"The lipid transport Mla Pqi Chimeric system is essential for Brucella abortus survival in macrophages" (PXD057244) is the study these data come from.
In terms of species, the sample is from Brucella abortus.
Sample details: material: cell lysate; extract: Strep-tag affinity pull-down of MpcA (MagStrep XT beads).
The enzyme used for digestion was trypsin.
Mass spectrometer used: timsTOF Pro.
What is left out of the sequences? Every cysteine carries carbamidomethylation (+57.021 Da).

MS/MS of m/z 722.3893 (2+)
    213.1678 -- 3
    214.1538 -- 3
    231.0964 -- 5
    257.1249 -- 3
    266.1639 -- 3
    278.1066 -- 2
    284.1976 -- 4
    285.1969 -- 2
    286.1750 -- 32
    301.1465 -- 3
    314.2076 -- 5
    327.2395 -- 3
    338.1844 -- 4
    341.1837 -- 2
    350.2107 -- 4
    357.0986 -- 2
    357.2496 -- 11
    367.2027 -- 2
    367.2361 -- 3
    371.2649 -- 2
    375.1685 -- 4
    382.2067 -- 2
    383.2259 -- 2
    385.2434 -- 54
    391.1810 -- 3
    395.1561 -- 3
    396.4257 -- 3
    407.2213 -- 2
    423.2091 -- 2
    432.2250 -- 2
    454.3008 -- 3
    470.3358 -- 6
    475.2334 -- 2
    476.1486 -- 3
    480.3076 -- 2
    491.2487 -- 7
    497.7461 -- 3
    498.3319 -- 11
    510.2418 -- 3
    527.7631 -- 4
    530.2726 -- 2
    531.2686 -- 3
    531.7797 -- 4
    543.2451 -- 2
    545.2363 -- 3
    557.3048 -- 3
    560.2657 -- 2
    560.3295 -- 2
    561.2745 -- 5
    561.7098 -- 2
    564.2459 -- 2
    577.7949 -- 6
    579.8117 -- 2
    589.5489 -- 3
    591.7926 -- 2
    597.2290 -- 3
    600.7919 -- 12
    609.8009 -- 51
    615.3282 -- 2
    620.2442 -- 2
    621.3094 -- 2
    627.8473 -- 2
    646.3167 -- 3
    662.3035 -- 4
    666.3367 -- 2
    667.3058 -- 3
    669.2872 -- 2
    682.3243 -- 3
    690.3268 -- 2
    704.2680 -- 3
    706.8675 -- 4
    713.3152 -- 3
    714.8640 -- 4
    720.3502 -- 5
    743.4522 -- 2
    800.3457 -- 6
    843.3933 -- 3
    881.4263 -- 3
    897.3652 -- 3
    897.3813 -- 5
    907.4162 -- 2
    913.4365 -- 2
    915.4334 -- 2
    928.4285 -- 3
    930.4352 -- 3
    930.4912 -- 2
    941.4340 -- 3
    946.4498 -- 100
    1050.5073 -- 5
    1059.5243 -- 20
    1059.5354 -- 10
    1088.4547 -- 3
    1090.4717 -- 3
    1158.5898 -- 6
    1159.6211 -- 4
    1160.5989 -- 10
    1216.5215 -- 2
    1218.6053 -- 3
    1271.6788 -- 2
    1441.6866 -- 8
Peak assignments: internal ET 231.0964 | internal AIV 284.1976 | b(3) 286.1750 | a(4) 357.2496 | b(4)-H2O 367.2361 | b(4) 385.2434 | a(5) 470.3358 | y(4) 491.2487 | b(5) 498.3319 | y(9)++ 530.2726 | internal PETQS 543.2451 | y(10)++ 579.8117 | y(6) 720.3502 | y(8)-H2O 928.4285 | y(8) 946.4498 | y(9) 1059.5354 | y(10) 1158.5898 | y(11) 1271.6788
Proposed peptides: {"TAIVIPETQSQEK": "confident"}
PTMs: none
Elemental formula: C62H106N16O23
Precursor mass error: +1.6 ppm
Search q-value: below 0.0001
From protein: Cysteine synthase (BruAb1_1058, Q57D78)
Taxon: Brucella abortus
Measured neutral mass: 1442.764 Da
Order taken from the database: T1-A2, P6-E7, T8-Q9, S10-K13